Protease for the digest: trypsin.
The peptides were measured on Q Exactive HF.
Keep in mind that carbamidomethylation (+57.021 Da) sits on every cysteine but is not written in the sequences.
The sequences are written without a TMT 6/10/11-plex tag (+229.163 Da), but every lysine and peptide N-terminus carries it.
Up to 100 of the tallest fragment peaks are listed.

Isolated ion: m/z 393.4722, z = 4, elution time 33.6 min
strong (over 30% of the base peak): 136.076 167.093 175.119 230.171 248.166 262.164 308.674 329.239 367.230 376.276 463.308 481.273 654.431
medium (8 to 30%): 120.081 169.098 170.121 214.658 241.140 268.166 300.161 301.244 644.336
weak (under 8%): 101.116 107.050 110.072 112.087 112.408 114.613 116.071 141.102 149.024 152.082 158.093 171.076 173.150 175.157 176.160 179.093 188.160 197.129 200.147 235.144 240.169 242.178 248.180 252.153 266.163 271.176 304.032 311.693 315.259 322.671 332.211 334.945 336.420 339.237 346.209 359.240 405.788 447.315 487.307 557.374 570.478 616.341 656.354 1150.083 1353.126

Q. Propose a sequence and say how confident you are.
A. HNYYTSISK (99%)

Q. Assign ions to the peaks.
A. 376.28 = y1, 463.31 = y2, 367.23 = b1, 481.27 = b2, 241.14 = b2 2+, 644.34 = b3, 322.67 = b3 2+, 339.24 = a1, 616.34 = a3, 110.07 = imm. H, 136.08 = imm. Y, 230.17 = cleaved tag

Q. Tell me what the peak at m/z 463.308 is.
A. The ion at m/z 463.308 is y2, corresponding to the last 2 residues (SK), charge 1+.

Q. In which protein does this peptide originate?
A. Phosphoglycerate mutase 2 (Pgam2, O70250), residues 130 to 138.

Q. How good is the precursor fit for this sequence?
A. Calc. m/z 393.4712, error +2.5 ppm.